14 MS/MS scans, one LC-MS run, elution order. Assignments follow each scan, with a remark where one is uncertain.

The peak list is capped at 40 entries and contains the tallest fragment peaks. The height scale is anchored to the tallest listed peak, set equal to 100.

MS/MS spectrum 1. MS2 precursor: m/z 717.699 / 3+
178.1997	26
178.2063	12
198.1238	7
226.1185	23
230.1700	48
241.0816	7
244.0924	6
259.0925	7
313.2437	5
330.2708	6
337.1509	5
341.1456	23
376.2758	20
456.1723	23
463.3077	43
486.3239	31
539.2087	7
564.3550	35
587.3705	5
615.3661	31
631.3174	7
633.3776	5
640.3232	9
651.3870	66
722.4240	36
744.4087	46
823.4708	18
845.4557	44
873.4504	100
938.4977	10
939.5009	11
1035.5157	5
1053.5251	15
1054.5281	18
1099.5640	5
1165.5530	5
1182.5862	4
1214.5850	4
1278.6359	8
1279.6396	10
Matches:
1. K[TMT6plex]QEEEPQDDTASTSK[TMT6plex] (confidence 0.98)
Bonds covered: 12 of 14
Peaks accounted for: 198.1238 internal PQ-CO; 226.1185 internal PQ; 230.1700 intact tag; 241.0816 internal EE-H2O; 244.0924 internal QD; 259.0925 internal EE; 330.2708 a1+; 341.1456 internal PQD; 376.2758 y1+; 456.1723 internal PQDD; 463.3077 y2+; 486.3239 b2+; 564.3550 y3+; 587.3705 a3+; 615.3661 b3+; 633.3776 y4-H2O+; 651.3870 y4+; 722.4240 y5+; 744.4087 b4+; 823.4708 y6+; 845.4557 a5+; 873.4504 b5+; 938.4977 y7+; 939.5009 y7+ iso1; 1035.5157 y8-H2O+; 1053.5251 y8+; 1054.5281 y8+ iso1; 1278.6359 y10+; 1279.6396 y10+ iso1

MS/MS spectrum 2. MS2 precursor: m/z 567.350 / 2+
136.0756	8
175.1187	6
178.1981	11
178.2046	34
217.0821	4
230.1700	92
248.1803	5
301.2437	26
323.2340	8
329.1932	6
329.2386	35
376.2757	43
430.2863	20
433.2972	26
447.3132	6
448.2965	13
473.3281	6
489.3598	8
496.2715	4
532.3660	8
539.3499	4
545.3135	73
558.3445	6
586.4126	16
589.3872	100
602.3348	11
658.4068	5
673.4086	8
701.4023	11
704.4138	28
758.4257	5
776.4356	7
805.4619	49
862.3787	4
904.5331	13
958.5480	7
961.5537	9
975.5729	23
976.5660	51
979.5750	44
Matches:
1. [TMT6plex]-VTN[Deamidated]GVGK[TMT6plex] (confidence 0.99)
Bonds covered: 6 of 6
Peaks accounted for: 217.0821 internal TN[Deamidated]; 230.1700 intact tag; 301.2437 a1+; 329.2386 b1+; 376.2757 y1+; 430.2863 b2+; 433.2972 y2+; 532.3660 y3+; 545.3135 b3+; 558.3445 prec-H2O++; 589.3872 y4+; 602.3348 b4+; 673.4086 a5+; 701.4023 b5+; 704.4138 y5+; 758.4257 b6+; 805.4619 y6+

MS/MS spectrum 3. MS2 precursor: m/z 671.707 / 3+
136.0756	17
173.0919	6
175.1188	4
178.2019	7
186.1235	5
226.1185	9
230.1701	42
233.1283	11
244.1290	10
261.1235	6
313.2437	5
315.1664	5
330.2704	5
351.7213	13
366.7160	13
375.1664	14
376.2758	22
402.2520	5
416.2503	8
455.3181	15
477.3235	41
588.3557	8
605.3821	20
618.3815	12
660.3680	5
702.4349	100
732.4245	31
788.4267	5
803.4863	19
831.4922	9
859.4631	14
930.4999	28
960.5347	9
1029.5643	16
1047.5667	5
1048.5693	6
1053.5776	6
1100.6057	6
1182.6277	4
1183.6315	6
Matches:
1. K[TMT6plex]PYNVESYTPQTK[TMT6plex] (confidence 0.95)
Bonds covered: 11 of 12
Peaks accounted for: 136.0756 imm Y; 226.1185 internal PQ; 230.1701 intact tag; 233.1283 internal PY-CO; 261.1235 internal PY; 330.2704 a1+; 351.7213 y4++; 366.7160 b4++; 375.1664 internal PYN; 376.2758 y1+; 416.2503 b5++; 455.3181 b2+; 477.3235 y2+; 588.3557 y3-NH3+; 605.3821 y3+; 618.3815 b3+; 702.4349 y4+; 732.4245 b4+; 803.4863 y5+; 831.4922 b5+; 960.5347 b6+; 1029.5643 b7-H2O+; 1047.5667 b7+; 1048.5693 b7+ iso1; 1053.5776 y7+; 1182.6277 y8+; 1183.6315 y8+ iso1

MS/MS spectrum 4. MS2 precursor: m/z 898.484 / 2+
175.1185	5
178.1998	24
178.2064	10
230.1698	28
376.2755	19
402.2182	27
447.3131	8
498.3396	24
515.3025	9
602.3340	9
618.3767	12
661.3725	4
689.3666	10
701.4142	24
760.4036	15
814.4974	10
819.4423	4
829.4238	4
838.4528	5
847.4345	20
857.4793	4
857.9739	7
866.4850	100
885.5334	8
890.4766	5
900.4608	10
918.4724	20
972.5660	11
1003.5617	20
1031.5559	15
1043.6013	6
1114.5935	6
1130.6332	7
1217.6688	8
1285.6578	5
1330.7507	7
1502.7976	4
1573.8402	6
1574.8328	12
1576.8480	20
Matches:
1. [TMT6plex]-GDLSSASAIM[Oxidation]GNAK[TMT6plex] (confidence 0.99)
Bonds covered: 11 of 13
Peaks accounted for: 230.1698 intact tag; 376.2755 y1+; 402.2182 b2+; 447.3131 y2+; 515.3025 b3+; 602.3340 b4+; 618.3767 y4+; 661.3725 a5+; 689.3666 b5+; 701.4142 y5-CH4SO+; 760.4036 b6+; 814.4974 y6-CH4SO+; 819.4423 a7+; 829.4238 b7-H2O+; 847.4345 b7+; 866.4850 prec-CH4SO++; 885.5334 y7-CH4SO+; 890.4766 a8+; 900.4608 b8-H2O+; 918.4724 b8+; 972.5660 y8-CH4SO+; 1003.5617 a9+; 1031.5559 b9+; 1043.6013 y9-CH4SO+; 1114.5935 b10-CH4SO+; 1130.6332 y10-CH4SO+; 1217.6688 y11-CH4SO+; 1285.6578 b12-CH4SO+; 1330.7507 y12-CH4SO+

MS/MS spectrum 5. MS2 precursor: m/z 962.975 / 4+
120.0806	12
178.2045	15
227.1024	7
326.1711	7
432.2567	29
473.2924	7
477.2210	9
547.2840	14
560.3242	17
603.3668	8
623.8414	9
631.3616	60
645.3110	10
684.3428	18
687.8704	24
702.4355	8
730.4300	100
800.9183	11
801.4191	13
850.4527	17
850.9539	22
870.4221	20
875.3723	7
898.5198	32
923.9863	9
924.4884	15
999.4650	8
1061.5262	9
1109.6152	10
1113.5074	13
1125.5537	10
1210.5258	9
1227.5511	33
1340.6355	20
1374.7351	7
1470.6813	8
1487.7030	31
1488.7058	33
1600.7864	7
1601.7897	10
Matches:
1. [TMT6plex]-AATSAVPAPNHQPEVFC[Carbamidomethyl]NQIFINNEWHDAVSR (confidence 0.99)
Bonds covered: 21 of 31
Peaks accounted for: 120.0806 imm F; 227.1024 internal PE; 326.1711 internal PEV; 432.2567 y4+; 473.2924 b3+; 477.2210 internal PNHQ; 547.2840 y5+; 560.3242 b4+; 603.3668 a5+; 623.8414 b11++; 631.3616 b5+; 645.3110 internal PAPNHQ; 684.3428 y6+; 687.8704 b12++; 702.4355 a6+; 730.4300 b6+; 800.9183 b14++; 801.4191 b14++ iso1; 850.4527 b15++; 850.9539 b15++ iso1; 870.4221 y7+; 898.5198 b8+; 923.9863 b16++; 924.4884 b16++ iso1; 999.4650 y8+; 1109.6152 b10+; 1113.5074 y9+; 1210.5258 y10-NH3+; 1227.5511 y10+; 1340.6355 y11+; 1374.7351 b12+; 1470.6813 y12-NH3+; 1487.7030 y12+; 1488.7058 y12+ iso1; 1600.7864 y13+; 1601.7897 y13+ iso1

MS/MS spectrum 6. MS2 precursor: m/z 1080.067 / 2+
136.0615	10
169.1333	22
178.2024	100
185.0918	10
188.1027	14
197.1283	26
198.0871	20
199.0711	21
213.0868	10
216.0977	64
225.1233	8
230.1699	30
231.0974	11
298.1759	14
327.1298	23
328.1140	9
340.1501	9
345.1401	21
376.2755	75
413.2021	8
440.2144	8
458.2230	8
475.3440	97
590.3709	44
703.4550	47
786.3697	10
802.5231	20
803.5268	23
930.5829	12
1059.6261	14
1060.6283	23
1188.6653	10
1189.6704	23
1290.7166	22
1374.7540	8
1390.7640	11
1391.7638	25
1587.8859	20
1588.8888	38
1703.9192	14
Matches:
1. NTELDPVTTEEQVLDVK[TMT6plex] (confidence 0.99)
Bonds covered: 12 of 16
Peaks accounted for: 169.1333 internal PV-CO; 185.0918 internal DP-CO; 188.1027 a2+; 197.1283 internal PV; 198.0871 b2-H2O+; 199.0711 b2-NH3+; 213.0868 internal DP; 216.0977 b2+; 230.1699 intact tag; 231.0974 internal TE; 298.1759 internal PVT; 327.1298 b3-H2O+; 328.1140 b3-NH3+; 345.1401 b3+; 376.2755 y1+; 413.2021 internal DPVT; 440.2144 b4-H2O+; 458.2230 b4+; 475.3440 y2+; 590.3709 y3+; 703.4550 y4+; 802.5231 y5+; 930.5829 y6+; 1059.6261 y7+; 1188.6653 y8+; 1390.7640 y10+

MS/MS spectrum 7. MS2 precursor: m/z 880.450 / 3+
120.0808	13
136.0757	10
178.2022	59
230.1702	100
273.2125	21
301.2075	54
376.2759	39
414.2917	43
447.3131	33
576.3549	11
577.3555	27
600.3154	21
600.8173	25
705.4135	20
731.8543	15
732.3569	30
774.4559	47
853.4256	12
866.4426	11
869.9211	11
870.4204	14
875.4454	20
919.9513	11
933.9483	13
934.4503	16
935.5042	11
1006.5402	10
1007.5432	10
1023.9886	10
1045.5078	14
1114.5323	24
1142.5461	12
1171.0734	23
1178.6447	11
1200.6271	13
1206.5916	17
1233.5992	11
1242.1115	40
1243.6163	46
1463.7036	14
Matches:
1. [TMT6plex]-ALYQTEAFTADFQQPTEAK[TMT6plex] with a sodium ion in place of a proton (+21.982 Da); the site is not settled (confidence 0.90)
Peaks accounted for: 120.0808 imm F; 136.0757 imm Y; 230.1702 intact tag; 273.2125 a1+; 301.2075 b1+; 376.2759 y1+; 414.2917 b2+; 447.3131 y2+; 576.3549 y3+; 577.3555 b3+; 705.4135 b4+; 774.4559 y5+; 935.5042 b6+; 1006.5402 b7+; 1007.5432 b7+ iso1

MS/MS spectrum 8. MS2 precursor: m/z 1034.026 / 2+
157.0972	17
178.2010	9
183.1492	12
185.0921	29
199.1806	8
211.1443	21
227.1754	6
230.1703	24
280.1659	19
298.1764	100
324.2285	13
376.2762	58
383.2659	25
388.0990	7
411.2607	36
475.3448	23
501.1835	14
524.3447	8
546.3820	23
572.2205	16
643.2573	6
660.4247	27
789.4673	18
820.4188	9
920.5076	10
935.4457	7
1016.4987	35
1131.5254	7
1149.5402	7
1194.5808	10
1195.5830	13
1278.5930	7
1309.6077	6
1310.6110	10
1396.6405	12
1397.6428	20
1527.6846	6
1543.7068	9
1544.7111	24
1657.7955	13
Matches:
1. SPLIIFSDC[Carbamidomethyl]NMENAVK[TMT6plex] (confidence 0.99)
Bonds covered: 13 of 15
Peaks accounted for: 157.0972 a2+; 183.1492 internal PL-CO; 185.0921 b2+; 199.1806 internal LI-CO; 211.1443 internal PL; 227.1754 internal LI; 230.1703 intact tag; 280.1659 b3-H2O+; 298.1764 b3+; 324.2285 internal PLI; 376.2762 y1+; 383.2659 a4+; 411.2607 b4+; 475.3448 y2+; 524.3447 b5+; 546.3820 y3+; 660.4247 y4+; 789.4673 y5+; 920.5076 y6+; 1194.5808 y8+; 1195.5830 y8+ iso1; 1278.5930 b11+; 1309.6077 y9+; 1396.6405 y10+; 1397.6428 y10+ iso1; 1543.7068 y11+

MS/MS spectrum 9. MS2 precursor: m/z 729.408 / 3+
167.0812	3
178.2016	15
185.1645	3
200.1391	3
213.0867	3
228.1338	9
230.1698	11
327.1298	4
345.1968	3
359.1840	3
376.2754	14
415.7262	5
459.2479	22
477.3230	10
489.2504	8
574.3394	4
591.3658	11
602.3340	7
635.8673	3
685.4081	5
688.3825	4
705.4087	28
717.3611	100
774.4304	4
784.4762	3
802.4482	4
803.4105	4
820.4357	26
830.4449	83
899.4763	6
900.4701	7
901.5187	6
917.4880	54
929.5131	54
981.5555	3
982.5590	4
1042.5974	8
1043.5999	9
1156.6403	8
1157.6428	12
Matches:
1. [TMT6plex]-DGSIDLVINLPN[Deamidated]NNTK[TMT6plex] (confidence 0.98)
Bonds covered: 14 of 15
Peaks accounted for: 200.1391 internal IN-CO; 213.0867 internal PN[Deamidated]; 228.1338 internal IN; 230.1698 intact tag; 327.1298 internal PN[Deamidated]N; 345.1968 b1+; 376.2754 y1+; 459.2479 y6++; 477.3230 y2+; 489.2504 b3+; 574.3394 y3-NH3+; 591.3658 y3+; 602.3340 b4+; 688.3825 y4-NH3+; 705.4087 y4+; 717.3611 b5+; 802.4482 a6+; 803.4105 y5-NH3+; 820.4357 y5+; 830.4449 b6+; 899.4763 y6-H2O+; 900.4701 y6-NH3+; 901.5187 a7+; 917.4880 y6+; 929.5131 b7+; 1042.5974 b8+; 1043.5999 b8+ iso1; 1156.6403 b9+

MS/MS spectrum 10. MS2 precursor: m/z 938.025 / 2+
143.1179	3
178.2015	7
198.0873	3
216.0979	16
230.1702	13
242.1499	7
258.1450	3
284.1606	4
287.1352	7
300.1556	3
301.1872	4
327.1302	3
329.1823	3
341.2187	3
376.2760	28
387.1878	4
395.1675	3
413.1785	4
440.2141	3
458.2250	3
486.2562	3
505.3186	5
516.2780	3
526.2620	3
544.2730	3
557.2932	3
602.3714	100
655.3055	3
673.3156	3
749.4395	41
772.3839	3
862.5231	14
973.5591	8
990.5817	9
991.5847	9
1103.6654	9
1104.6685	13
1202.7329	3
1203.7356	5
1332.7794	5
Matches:
1. SQASGIEVIQLFPEK[TMT6plex] (confidence 0.99)
Bonds covered: 11 of 14
Peaks accounted for: 198.0873 b2-H2O+; 216.0979 b2+; 230.1702 intact tag; 242.1499 internal IQ; 258.1450 internal SGI; 287.1352 b3+; 300.1556 internal GIE; 329.1823 internal ASGI; 341.2187 internal VIQ; 376.2760 y1+; 387.1878 internal SGIE; 413.1785 b5-H2O+; 505.3186 y2+; 516.2780 a6+; 526.2620 b6-H2O+; 544.2730 b6+; 602.3714 y3+; 655.3055 b7-H2O+; 673.3156 b7+; 749.4395 y4+; 772.3839 b8+; 862.5231 y5+; 973.5591 y6-NH3+; 990.5817 y6+; 991.5847 y6+ iso1; 1103.6654 y7+; 1202.7329 y8+

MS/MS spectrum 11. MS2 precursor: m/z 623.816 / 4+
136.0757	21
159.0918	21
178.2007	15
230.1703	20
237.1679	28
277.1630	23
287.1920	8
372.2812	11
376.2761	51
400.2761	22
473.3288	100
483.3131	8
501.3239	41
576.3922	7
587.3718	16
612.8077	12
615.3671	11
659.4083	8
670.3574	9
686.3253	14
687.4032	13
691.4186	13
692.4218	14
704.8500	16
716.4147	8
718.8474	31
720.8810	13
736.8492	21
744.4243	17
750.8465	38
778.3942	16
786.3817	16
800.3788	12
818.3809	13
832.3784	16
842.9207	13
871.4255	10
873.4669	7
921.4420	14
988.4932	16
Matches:
1. [TMT6plex]-GITWGEDTLM[Oxidation]EYLENPK[TMT6plex] with a sodium ion in place of a proton (+21.982 Da) (unlocalised) (confidence 0.90)
Peaks accounted for: 136.0757 imm Y; 159.0918 imm W; 230.1703 intact tag; 237.1679 y2++; 287.1920 b1+; 372.2812 a2+; 376.2761 y1+; 400.2761 b2+; 473.3288 y2+; 483.3131 b3-H2O+; 501.3239 b3+; 587.3718 y3+; 659.4083 a4+; 687.4032 b4+; 716.4147 y4+; 744.4243 b5+; 873.4669 b6+; 988.4932 b7+

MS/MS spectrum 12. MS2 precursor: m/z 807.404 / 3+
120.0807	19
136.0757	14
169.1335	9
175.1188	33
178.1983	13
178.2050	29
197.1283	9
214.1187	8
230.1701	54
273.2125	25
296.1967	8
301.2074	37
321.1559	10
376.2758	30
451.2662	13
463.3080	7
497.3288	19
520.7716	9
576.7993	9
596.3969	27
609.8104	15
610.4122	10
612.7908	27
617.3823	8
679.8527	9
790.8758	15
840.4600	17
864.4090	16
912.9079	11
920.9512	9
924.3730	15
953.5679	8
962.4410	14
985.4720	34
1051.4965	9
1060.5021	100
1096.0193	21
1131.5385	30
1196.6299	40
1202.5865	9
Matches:
1. [TMT6plex]-APVVMGSSEDVQEFLEIYR + a sodium ion in place of a proton (+21.982 Da) (site open) (confidence 0.40)
2. anything else (confidence 0.60)
Peaks accounted for: 120.0807 imm F; 136.0757 imm Y; 169.1335 internal PV-CO; 175.1188 y1+; 197.1283 internal PV; 230.1701 intact tag; 273.2125 a1+; 296.1967 internal PVV; 301.2074 b1+; 321.1559 y2-NH3+; 451.2662 y3+; 497.3288 b3+; 596.3969 b4+; 840.4600 y6+; 912.9079 y15++; 962.4410 y16++; 1051.4965 y18-H2O++; 1060.5021 y18++; 1196.6299 y9+

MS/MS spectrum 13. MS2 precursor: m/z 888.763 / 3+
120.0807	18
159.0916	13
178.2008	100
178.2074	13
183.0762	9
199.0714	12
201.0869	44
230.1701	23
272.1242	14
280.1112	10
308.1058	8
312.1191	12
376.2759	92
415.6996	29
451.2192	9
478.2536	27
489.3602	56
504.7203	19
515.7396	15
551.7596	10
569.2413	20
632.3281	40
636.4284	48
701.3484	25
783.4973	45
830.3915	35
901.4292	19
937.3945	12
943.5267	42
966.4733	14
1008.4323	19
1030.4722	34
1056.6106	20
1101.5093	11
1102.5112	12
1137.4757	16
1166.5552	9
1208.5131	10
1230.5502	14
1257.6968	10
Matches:
1. [TMT6plex]-M[Oxidation]TP[Oxidation]GC[Carbamidomethyl]EAEAEAEALC[Carbamidomethyl]FFIK[TMT6plex] (confidence 0.45)
2. anything else (confidence 0.55)
Peaks accounted for: 120.0807 imm F; 183.0762 internal EA-H2O; 201.0869 internal EA; 230.1701 intact tag; 272.1242 internal TP[Oxidation]G; 280.1112 internal C[Carbamidomethyl]F-CO; 308.1058 internal C[Carbamidomethyl]F; 376.2759 y1+; 478.2536 b2+; 489.3602 y2+; 636.4284 y3+; 783.4973 y4+; 937.3945 b6+; 943.5267 y5+; 1008.4323 b7+; 1056.6106 y6+; 1137.4757 b8+; 1208.5131 b9+

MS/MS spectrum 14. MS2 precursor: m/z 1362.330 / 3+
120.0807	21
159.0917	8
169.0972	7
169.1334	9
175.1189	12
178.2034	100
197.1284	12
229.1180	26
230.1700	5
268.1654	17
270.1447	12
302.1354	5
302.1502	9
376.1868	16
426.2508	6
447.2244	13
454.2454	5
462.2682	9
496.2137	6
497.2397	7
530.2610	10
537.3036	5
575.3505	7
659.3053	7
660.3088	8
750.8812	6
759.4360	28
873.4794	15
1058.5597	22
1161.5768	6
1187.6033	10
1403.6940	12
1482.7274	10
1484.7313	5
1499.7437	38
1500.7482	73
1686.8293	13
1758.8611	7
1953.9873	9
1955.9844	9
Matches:
1. [TMT6plex]-FATEATSDWLNANNVPATPVAWPSQEGQNPSLSSIR (confidence 0.60)
2. anything else (confidence 0.40)
Peaks accounted for: 120.0807 imm F; 159.0917 imm W; 175.1189 y1+; 230.1700 intact tag; 268.1654 internal VPA; 270.1447 internal PAT; 302.1354 internal ATE; 454.2454 internal PVAW; 462.2682 y4+; 537.3036 internal PATPVA; 575.3505 y5+; 759.4360 y7+; 873.4794 y8+; 1058.5597 y10+; 1187.6033 y11+; 1482.7274 y14-NH3+; 1499.7437 y14+

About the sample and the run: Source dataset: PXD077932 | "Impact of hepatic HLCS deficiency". The sample is from Mus musculus. Conditions of this sample: run type: fraction series; material: liver; genotype: Hlcs floxed; time: 24 h fasted; tmt mix: eGFP-injected control and iCre-injected Hlcs liver knockout; fraction: 2. The enzyme used for digestion was trypsin. Instrument: Orbitrap Fusion Lumos; fragmentation: HCD.